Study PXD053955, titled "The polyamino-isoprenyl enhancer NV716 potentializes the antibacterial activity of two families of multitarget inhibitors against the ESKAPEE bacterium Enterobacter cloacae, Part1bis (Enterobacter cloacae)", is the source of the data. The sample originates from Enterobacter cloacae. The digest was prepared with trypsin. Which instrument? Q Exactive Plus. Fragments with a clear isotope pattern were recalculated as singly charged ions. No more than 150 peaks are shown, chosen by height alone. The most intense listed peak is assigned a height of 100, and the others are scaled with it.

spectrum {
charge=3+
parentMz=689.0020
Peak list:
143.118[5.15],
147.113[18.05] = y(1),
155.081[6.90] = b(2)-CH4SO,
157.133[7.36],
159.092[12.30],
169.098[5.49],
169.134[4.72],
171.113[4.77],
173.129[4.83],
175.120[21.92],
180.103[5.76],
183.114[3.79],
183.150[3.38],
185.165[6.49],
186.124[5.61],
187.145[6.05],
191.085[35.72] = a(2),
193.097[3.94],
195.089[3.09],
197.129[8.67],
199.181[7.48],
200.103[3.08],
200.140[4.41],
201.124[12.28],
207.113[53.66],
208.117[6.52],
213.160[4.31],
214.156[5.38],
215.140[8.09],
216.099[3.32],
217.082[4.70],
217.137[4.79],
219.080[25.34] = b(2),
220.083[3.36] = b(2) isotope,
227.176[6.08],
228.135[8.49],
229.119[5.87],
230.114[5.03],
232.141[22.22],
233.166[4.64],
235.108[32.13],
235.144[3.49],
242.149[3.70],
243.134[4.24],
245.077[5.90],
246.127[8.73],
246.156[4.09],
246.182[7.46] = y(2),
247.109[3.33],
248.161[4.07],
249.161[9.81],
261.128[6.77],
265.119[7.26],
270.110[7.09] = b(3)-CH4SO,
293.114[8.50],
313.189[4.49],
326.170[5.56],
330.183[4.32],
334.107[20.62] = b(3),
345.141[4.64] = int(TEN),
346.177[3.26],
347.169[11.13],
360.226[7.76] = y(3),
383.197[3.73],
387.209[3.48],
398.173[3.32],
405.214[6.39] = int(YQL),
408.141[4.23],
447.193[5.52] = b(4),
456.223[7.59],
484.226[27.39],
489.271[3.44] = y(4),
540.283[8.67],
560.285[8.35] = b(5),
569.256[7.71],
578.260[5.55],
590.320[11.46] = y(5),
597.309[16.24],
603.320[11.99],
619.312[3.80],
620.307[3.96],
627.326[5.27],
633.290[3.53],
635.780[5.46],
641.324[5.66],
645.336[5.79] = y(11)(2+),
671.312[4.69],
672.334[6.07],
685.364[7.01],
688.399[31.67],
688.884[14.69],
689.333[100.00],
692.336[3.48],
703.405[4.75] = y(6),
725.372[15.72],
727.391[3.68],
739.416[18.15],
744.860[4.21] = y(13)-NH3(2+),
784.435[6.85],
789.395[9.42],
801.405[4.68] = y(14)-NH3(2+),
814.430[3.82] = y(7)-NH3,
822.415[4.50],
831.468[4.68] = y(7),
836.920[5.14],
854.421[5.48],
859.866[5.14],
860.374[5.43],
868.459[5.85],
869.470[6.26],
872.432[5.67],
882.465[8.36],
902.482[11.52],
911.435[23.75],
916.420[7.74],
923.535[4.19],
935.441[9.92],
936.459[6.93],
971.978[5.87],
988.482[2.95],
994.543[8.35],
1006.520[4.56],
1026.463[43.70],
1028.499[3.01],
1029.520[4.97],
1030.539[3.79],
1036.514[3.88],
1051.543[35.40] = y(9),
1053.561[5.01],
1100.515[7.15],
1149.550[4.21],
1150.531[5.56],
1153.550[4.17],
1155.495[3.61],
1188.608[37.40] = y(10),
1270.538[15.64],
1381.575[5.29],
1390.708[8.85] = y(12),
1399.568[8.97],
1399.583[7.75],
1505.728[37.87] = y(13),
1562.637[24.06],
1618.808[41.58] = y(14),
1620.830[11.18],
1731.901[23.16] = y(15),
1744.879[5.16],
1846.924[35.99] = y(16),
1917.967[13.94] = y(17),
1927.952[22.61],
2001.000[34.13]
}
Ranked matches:
1. M[Oxidation]ADLLDTTHGYQLTENVK, probability 99%
Modifications: oxidation on M1
Formula: C88H141N23O32S
Monoisotopic mass: 2063.9834 Da
Explained intensity: 28%
Bond coverage: 16 of 17
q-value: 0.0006
Protein match: tRNA-2-methylthio-N(6)-dimethylallyladenosine synthase (miaB, A0A7H8UJH4)
Observed mass: 2063.984 Da
Order taken from the database: G10-Y11